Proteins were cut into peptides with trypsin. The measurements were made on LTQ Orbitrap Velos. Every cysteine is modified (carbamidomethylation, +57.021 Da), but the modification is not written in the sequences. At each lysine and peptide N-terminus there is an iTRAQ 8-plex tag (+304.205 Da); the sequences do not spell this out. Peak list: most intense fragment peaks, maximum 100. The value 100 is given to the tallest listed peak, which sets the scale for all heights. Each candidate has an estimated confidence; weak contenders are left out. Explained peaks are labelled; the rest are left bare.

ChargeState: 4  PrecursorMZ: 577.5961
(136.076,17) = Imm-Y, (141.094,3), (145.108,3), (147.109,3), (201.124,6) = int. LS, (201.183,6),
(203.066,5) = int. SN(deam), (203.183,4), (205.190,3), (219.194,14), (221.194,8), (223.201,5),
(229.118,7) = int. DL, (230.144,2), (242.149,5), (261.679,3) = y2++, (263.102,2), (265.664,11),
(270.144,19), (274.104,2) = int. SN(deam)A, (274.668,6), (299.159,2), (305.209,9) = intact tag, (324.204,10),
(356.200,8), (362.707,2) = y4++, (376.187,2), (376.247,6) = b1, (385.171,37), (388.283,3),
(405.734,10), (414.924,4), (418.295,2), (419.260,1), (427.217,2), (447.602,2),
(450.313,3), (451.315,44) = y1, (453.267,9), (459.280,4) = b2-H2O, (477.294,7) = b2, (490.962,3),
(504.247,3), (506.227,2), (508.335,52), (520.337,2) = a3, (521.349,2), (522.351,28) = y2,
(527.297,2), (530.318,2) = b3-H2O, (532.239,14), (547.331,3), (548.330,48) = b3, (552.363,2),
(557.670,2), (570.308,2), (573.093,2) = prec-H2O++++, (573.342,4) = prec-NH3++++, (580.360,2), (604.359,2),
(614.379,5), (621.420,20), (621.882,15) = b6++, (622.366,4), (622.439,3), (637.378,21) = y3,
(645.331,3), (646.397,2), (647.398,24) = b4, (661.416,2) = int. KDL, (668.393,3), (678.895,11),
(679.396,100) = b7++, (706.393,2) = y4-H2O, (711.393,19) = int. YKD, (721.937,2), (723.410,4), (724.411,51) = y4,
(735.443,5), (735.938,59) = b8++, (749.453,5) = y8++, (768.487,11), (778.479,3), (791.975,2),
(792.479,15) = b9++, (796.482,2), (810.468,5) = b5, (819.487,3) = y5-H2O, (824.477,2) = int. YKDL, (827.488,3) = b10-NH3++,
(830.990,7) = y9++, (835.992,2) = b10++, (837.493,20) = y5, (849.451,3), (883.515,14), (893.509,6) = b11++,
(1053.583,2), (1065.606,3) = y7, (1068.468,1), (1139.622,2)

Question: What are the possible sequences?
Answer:
1) ATAVYKDLLSN(deam)AK [99%]

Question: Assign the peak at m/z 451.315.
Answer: m/z 451.315 = y1; the last residue (K), charge 1+.

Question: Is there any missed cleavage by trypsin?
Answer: Cleavage was missed after K6, for a total of 1.